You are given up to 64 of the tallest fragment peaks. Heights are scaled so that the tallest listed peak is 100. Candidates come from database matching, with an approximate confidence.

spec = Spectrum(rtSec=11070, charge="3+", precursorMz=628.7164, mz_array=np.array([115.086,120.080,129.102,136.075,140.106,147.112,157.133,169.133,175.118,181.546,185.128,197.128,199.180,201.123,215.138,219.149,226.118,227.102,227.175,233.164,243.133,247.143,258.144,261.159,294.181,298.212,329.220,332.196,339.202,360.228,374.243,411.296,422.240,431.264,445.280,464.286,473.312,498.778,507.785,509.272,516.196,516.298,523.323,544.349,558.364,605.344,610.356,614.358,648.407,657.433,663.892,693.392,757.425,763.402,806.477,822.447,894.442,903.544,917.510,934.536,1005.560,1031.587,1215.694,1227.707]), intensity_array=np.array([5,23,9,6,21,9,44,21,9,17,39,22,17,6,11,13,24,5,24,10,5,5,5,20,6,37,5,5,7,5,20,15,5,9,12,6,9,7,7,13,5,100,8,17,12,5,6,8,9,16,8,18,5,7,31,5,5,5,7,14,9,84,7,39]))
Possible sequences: {"AIIIFVPVPQLK[+56.0262]SFQK": 0.90}
Modifications: propionylation on K12
Elemental formula: C93H150N20O21
Theoretical neutral mass: 1883.1284 Da
Precursor mass error: -0.6 ppm
Matched intensity: 79%
Bonds covered: 12 of 15
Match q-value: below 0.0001
Marked peaks: y1 = 147.112; y3 = 422.240; y4 = 509.272; y5 = 693.392; y6 = 806.477; y7 = 934.536; y8 = 1031.587; y8²⁺ = 516.298; y10 = 1227.707; y10²⁺ = 614.358; y11²⁺ = 663.892; b2 = 185.128; b3 = 298.212; b4 = 411.296; b5 = 558.364; b6 = 657.433; y1-H2O = 129.102; y2-NH3 = 258.144; y7-NH3 = 917.510; y8-NH3²⁺ = 507.785; a2 = 157.133; int VP-CO = 169.133; int VP = 197.128; int II-CO = 199.180; int FV-CO = 219.149; int PQ = 226.118; int II = 227.175; int IF-CO = 233.164; int FV = 247.143; int IF = 261.159; int PVP = 294.181; int PQL = 339.202; int IFV = 360.228; int IIF = 374.243; int IIFV = 473.312; int PQLK[+56.0262] = 523.323; int PQLK[+56.0262]S = 610.356; int PQLK[+56.0262]SF = 757.425; immonium F = 120.080

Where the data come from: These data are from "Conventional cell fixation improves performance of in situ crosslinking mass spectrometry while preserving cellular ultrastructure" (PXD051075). The study's record names Escherichia coli and Homo sapiens. Recorded for this sample: strain: A549; material: cells; treatment: 4% formaldehyde fixation; dose: 1 mM labeling reagent; time: 30 min labeling; medium: Ham's F-12K with 10% FBS. Peptides were generated by digestion with trypsin. The instrument in this experiment was Orbitrap Eclipse; ions were fragmented by HCD.